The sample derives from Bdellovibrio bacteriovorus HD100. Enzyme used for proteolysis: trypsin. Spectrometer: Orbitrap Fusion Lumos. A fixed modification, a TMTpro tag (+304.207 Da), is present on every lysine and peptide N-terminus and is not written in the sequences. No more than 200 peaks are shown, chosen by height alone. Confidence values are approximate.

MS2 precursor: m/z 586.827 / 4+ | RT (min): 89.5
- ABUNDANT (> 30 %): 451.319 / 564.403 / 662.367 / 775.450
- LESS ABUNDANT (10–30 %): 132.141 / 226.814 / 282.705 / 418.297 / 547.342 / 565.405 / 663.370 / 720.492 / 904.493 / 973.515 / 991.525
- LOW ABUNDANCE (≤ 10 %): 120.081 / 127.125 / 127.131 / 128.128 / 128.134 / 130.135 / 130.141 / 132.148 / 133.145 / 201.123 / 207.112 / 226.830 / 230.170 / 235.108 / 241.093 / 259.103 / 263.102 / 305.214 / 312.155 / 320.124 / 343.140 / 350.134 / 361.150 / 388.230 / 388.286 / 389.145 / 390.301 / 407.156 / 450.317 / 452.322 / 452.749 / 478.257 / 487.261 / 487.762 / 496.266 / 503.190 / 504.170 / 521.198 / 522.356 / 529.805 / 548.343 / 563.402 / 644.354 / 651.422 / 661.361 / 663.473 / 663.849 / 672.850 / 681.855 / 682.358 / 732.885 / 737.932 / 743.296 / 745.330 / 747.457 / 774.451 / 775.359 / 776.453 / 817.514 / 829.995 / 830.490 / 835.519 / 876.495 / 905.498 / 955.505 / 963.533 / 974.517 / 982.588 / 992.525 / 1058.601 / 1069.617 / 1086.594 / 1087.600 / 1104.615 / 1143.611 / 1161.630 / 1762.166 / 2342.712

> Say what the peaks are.
- y1, 451.319
- y2, 564.403
- b3, 662.367
- b4, 775.450
- b6-H2O, 973.515
- b5, 904.493
- b6, 991.525
- tag reporter, 132.141
- b3 13C, 663.370
- y4, 720.492
- b1, 418.297
- b2, 547.342
- y2^2, 282.705
- y2 13C, 565.405
- tag reporter, 132.148
- tag reporter, 130.141
- b4 13C, 776.453
- b6-H2O 13C, 974.517
- y5, 835.519
- y1 13C, 452.322
- b7-H2O, 1086.594
- tag reporter, 133.145
- b6 13C, 992.525
- immonium F, 120.081
- tag reporter, 130.135
- b5 13C, 905.498
- tag reporter, 127.131
- tag reporter, 127.125
- internal GNS, 259.103
- y3, 663.473
- tag reporter, 128.134
- internal SI, 201.123
- tag reporter, 128.128
- whole tag, 305.214
- b8, 1161.630
- internal FDG, 320.124
- b7, 1104.615
- internal GNS-H2O, 241.093
- internal SF, 235.108
- internal SFDG, 407.156
- internal SF-CO, 207.112
- internal SFD, 350.134
- a1, 390.301
- internal FD, 263.102
- a4, 747.457
- y6, 982.588
- b2 13C, 548.343
- b7-H2O 13C, 1087.600
- b3-H2O, 644.354
- a5, 876.495
- a6, 963.533
- b8-H2O, 1143.611
- y7, 1069.617
- y5-H2O, 817.514

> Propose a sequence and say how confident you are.
1. LEDLESIGNSFDGVLK, probability 0.99

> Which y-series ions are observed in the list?
y1, y2, y3, y4, y5, y6 and y7.